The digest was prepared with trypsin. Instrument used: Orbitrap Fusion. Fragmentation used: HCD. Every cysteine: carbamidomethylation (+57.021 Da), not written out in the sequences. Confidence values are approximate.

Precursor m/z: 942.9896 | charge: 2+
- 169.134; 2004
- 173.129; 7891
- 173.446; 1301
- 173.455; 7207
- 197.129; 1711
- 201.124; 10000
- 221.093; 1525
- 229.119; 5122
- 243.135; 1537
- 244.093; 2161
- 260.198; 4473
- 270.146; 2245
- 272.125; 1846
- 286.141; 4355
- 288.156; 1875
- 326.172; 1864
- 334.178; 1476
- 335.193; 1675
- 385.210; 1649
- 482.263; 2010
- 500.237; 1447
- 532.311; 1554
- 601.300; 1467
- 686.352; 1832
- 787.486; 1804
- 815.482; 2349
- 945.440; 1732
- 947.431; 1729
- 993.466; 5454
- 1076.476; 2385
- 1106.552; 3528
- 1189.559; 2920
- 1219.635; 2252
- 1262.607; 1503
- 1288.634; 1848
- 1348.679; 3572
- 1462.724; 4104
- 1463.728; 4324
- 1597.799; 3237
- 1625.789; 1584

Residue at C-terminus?
K, that is, lysine.

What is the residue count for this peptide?
Residue count: 16.

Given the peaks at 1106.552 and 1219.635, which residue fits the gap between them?
The gap comes to 113.083. The residue that fits is leucine or isoleucine (L/I), residue mass 113.084.

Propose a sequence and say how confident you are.
SISAESFRDILENYLK, probability 99%

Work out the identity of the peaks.
201.124 → b2
173.129 → a2
993.466 → b9
229.119 → internal DI
260.198 → y2
1463.728 → b13 isotope
1462.724 → b13
1348.679 → b12
1106.552 → b10
1597.799 → a14
1219.635 → b11
270.146 → b3-H2O
244.093 → internal EN
288.156 → b3
1625.789 → b14
243.135 → internal LE

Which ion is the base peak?
m/z 201.124 is b2: the first 2 residues (SI), charge 1+.

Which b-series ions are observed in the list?
b2, b3, b9, b10, b11, b12, b13 and b14.

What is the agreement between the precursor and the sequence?
Taking 942.9887 as the calculated m/z, the error equals +0.9 ppm.

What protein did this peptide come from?
ATP--cob(I)alamin adenosyltransferase (HMPREF0397_1337, D5RDQ2), residues 236 to 251.